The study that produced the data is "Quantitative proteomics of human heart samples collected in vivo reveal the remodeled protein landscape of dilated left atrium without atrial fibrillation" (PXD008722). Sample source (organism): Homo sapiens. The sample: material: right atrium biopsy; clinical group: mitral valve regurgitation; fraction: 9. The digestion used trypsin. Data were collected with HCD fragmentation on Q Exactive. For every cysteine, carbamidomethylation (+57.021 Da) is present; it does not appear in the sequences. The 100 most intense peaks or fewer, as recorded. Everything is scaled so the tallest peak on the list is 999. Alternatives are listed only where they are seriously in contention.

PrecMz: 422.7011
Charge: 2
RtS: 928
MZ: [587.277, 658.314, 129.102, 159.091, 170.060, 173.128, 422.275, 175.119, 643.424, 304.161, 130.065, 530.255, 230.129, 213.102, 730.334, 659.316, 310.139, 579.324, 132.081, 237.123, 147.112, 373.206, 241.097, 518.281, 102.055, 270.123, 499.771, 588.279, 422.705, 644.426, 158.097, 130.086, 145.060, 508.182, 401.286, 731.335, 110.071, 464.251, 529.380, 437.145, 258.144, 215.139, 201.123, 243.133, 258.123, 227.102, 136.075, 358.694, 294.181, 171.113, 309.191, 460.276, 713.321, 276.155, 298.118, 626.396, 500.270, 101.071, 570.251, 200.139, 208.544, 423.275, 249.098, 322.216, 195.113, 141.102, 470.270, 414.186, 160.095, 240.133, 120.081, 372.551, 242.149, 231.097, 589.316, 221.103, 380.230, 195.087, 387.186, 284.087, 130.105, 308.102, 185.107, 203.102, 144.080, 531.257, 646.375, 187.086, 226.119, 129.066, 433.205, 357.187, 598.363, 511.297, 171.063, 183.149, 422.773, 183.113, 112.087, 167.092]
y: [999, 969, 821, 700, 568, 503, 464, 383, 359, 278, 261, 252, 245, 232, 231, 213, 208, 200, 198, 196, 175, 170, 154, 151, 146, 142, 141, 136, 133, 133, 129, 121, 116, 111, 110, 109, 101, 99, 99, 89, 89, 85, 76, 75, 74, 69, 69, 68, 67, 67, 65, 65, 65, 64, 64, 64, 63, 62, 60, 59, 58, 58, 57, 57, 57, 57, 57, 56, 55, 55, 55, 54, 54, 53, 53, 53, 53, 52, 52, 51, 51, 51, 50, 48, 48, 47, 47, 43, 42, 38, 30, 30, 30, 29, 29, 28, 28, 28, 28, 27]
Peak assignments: y5 (587.277); y6 (658.314); imm. W (159.091); y1 (175.119); y2 (304.161); y4 (530.255); a2 (230.129); y6 iso1 (659.316); imm. E (102.055); y5 iso1 (588.279); b2 (258.123); y5-17 (570.251); precursor-17^2 (414.186); imm. W iso1 (160.095); y4 iso1 (531.257); int. AGP (226.119); y3 (433.205); imm. R-17 (112.087)
Best candidate: WAGPEER
Certainty: very high
Modifications: none
Cleavages seen: 6 of 6
Species: Homo sapiens
Stretches of unproven order: none